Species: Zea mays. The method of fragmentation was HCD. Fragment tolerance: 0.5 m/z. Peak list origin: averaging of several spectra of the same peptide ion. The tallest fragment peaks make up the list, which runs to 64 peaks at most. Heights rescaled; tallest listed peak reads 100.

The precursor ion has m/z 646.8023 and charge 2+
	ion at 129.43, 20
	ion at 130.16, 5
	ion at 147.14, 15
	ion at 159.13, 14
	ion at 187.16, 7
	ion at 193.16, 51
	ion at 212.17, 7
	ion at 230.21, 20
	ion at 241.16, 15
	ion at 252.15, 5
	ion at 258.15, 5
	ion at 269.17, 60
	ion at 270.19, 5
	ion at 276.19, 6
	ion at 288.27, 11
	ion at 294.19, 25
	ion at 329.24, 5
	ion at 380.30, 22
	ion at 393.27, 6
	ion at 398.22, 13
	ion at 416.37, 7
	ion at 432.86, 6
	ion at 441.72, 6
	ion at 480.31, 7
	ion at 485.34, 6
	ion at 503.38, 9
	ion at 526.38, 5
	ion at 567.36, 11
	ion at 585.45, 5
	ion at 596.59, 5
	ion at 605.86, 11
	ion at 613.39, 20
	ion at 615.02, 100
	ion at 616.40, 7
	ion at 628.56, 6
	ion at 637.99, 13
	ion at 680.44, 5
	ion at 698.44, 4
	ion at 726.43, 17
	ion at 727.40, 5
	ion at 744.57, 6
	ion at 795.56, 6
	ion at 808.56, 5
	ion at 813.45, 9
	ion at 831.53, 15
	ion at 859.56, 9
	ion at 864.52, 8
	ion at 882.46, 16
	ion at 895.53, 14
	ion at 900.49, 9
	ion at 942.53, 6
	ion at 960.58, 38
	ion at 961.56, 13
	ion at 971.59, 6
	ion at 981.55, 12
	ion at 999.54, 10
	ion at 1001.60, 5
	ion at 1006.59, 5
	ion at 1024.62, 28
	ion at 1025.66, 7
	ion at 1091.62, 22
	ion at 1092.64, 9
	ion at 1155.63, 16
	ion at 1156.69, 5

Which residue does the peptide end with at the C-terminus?
Lysine (K)

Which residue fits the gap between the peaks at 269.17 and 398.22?
For a gap of 129.05, the match is glutamate (E), with residue mass 129.04.

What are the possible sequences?
HMESGALSSVM(ox)K
Reliability: 99%
Close rivals: none found

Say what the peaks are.
130.16 y1-NH3, 147.14 y1, 241.16 a2, 252.15 b2-NH3, 269.17 b2, 276.19 y2-H2O, 294.19 y2, 380.30 b3-H2O, 393.27 y3, 398.22 b3, 480.31 y4, 485.34 b4, 567.36 y5, 613.39 b6, 637.99 p-H2O(2+), 680.44 y6, 698.44 a7, 726.43 b7, 727.40 b7 13C, 795.56 b8-H2O, 808.56 y8, 813.45 b8, 882.46 b9-H2O, 895.53 y9, 900.49 b9, 971.59 a10, 981.55 b10-H2O, 999.54 b10, 1006.59 y10-H2O, 1024.62 y10, 1025.66 y10 13C, 1155.63 y11, 1156.69 y11 13C